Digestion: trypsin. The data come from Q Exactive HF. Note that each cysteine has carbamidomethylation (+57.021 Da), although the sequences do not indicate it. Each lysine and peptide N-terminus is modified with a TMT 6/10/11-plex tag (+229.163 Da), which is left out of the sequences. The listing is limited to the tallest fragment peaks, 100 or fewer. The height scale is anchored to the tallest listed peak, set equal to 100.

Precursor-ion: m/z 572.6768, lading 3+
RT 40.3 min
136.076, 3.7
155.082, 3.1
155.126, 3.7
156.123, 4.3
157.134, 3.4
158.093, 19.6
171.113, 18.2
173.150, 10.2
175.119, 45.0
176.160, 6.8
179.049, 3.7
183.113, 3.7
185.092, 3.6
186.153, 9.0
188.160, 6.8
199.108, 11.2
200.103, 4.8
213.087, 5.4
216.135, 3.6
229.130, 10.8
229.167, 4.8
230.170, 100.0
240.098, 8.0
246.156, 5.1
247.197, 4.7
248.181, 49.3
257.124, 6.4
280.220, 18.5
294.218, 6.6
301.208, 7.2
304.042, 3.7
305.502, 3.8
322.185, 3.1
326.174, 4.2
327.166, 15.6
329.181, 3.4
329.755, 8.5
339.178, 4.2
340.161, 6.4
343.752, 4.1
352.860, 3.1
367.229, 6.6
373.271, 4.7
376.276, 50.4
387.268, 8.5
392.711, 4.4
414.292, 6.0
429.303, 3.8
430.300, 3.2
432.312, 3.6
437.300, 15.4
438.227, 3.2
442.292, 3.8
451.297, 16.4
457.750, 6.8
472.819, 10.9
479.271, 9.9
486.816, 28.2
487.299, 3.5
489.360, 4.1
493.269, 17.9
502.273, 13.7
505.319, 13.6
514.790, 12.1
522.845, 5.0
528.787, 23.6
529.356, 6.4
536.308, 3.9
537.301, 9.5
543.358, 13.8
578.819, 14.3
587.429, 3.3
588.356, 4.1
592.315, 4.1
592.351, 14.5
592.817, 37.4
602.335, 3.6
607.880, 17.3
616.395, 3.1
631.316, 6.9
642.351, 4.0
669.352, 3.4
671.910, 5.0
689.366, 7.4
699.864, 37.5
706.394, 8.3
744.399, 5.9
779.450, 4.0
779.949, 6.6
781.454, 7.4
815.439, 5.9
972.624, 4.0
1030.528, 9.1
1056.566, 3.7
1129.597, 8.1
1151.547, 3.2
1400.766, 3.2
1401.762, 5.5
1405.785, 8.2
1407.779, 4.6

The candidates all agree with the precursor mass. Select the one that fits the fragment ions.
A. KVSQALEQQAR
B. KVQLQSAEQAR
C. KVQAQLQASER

The answer is KVSQALEQQAR, option A. Matched b and y ions per candidate: 18 for A, 8 for B and 6 for C.

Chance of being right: 0.99
Peak annotations:
175.119  y1
246.156  y2
502.273  y4
631.316  y5
744.399  y6
815.439  y7
1030.528  y9
1129.597  y10
587.429  b1
294.218  b1^2+
343.752  b2^2+
387.268  b3^2+
451.297  b4^2+
972.624  b5
486.816  b5^2+
543.358  b6^2+
607.880  b7^2+
671.910  b8^2+
158.093  y1-NH3
229.130  y2-NH3
442.292  b4-H2O^2+
230.170  whole tag